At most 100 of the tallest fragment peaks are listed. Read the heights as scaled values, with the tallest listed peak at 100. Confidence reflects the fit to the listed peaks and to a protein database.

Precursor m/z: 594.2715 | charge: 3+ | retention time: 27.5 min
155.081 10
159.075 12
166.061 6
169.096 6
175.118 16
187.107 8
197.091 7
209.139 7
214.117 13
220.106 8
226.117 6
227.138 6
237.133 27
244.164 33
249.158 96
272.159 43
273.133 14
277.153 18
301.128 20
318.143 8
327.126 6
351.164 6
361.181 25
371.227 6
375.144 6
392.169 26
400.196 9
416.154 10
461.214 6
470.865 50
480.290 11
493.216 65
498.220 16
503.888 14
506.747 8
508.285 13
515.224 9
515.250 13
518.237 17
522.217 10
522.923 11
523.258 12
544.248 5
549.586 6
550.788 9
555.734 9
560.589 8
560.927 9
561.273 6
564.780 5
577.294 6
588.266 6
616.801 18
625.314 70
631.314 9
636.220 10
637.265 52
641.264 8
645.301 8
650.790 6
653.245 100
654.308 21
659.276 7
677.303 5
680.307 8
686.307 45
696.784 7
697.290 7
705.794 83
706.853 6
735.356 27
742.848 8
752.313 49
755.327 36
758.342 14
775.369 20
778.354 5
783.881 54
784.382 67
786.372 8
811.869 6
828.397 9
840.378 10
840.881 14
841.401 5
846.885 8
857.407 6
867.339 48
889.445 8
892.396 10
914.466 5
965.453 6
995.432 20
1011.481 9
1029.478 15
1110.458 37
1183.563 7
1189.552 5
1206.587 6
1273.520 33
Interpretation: TGIVHYDKDVC[Carbamidomethyl]TGC[Carbamidomethyl]R 0.99
Modified residues: carbamidomethylation on C11 and carbamidomethylation on C14; Chemical formula: C73H117N23O25S2; Theoretical neutral mass: 1779.8032 Da; Mass error: -5.9 ppm; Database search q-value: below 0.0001
Peak identities: 653.245 (y5); 705.794 (y11++); 493.216 (y4); 637.265 (y10++); 752.313 (y6); 867.339 (y7); 272.159 (b3); 1110.458 (y9); 755.327 (y12++); 244.164 (a3); 1273.520 (y10); 237.133 (VH internal); 392.169 (y3); 301.128 (HY internal); 995.432 (y8); 175.118 (y1); 498.220 (y8++); 840.881 (y14++ isotope); 273.133 (HY-CO internal); 503.888 (y12+++); 515.250 (b9++); 508.285 (b5); 159.075 (b2); 480.290 (a5); 522.217 (YDKD internal); 840.378 (y14++); 416.154 (HYD internal); 636.220 (y5-NH3); 515.224 (VHYD internal); 555.734 (y9++); 560.927 (y14+++ isotope); 400.196 (VHY internal); 1011.481 (b9-H2O); 786.372 (b7); 560.589 (y14+++); 697.290 (y11-H2O++ isotope); 209.139 (VH-CO internal); 696.784 (y11-H2O++); 588.266 (precursor-H2O+++); 327.126 (y5++); 371.227 (b4); 811.869 (y13++); 375.144 (y3-NH3); 914.466 (b8); 564.780 (b10++); 544.248 (HYDK internal)

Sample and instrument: Proteins were digested with trypsin. Tandem mass spectra were obtained on Orbitrap Fusion Lumos by means of HCD fragmentation.